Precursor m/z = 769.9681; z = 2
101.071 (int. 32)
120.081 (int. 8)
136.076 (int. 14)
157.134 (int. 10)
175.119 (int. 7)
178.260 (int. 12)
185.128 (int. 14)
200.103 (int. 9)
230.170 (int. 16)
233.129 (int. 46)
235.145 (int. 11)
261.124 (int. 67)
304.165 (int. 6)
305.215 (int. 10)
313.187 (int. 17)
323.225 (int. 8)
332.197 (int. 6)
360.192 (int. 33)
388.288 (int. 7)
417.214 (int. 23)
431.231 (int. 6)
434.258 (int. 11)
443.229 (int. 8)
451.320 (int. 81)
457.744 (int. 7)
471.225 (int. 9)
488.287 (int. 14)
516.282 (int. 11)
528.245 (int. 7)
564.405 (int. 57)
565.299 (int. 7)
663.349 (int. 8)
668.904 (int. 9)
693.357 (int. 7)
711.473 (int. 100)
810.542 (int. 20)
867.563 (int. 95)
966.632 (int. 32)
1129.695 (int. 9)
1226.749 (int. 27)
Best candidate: LAQPYVGVFLK[TMTpro] - secure
Theoretical neutral mass: 1537.9193 Da; Backbone bonds with an ion: 9 of 10; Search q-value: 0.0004; Protein's organism: Mus musculus; Measured neutral mass: 1537.922 Da
Fragment annotation:
101.071 → imm Q
120.081 → imm F
136.076 → imm Y
157.134 → a2
185.128 → b2
200.103 → int. AQ
233.129 → int. PY-CO
261.124 → int. PY
304.165 → int. GVF
305.215 → tag ion
313.187 → b3
360.192 → int. PYV
417.214 → int. PYVG
451.320 → y1
516.282 → int. PYVGV
564.405 → y2
663.349 → int. PYVGVF
711.473 → y3
810.542 → y4
867.563 → y5
966.632 → y6
1129.695 → y7
1226.749 → y8

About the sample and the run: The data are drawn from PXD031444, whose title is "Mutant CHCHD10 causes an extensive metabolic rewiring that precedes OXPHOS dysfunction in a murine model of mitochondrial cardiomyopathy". The sample was taken from Mus musculus. Sample conditions: material: heart. Peptides were produced with trypsin as the protease. The fragmentation method was HCD, and the measurements were made on Orbitrap Fusion Lumos.